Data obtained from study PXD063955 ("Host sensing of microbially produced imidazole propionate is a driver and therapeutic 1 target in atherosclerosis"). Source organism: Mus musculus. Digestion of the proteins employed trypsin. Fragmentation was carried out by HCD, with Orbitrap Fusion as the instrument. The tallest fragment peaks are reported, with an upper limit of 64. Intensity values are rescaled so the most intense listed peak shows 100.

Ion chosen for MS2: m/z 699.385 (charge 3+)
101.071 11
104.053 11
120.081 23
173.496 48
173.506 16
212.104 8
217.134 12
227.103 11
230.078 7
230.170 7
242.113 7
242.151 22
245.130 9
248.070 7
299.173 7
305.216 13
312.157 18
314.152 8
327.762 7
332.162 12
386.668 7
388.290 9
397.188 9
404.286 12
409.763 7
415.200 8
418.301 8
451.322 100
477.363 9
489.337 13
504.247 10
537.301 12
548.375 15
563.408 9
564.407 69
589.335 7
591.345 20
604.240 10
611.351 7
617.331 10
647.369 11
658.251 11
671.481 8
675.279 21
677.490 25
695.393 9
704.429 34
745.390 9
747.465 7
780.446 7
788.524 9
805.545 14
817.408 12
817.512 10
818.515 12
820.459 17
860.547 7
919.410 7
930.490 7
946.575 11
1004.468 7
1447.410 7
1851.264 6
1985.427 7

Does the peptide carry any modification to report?
Yes, report carbamidomethylation on C2 and a TMTpro tag on K16.

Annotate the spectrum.
451.322: y1 +K(+304.21)
564.407: y2 +L
677.490: y3 +L
805.545: y4 +Q
248.070: b2 +SC(+57.02)
604.240: b5 +ENL
675.279: b6 +A
919.410: b8 +PF
788.524: y4-NH3
658.251: b6-NH3
299.173: internal NLA
314.152: internal PFS-H2O
332.162: internal PFS
504.247: internal PFSTA
617.331: internal PFSTAL
101.071: imm(Q)
120.081: imm(F)
305.216: tag ion

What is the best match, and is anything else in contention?
SC(+57.02)ENLAPFSTALQLLK(+304.21) (99%)

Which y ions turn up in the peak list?
y1, y2, y3 and y4.

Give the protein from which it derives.
Aminoacyl tRNA synthase complex-interacting multifunctional protein 2 (Aimp2, Q8R010), residues 305 to 320.

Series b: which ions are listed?
b2, b5, b6 and b8.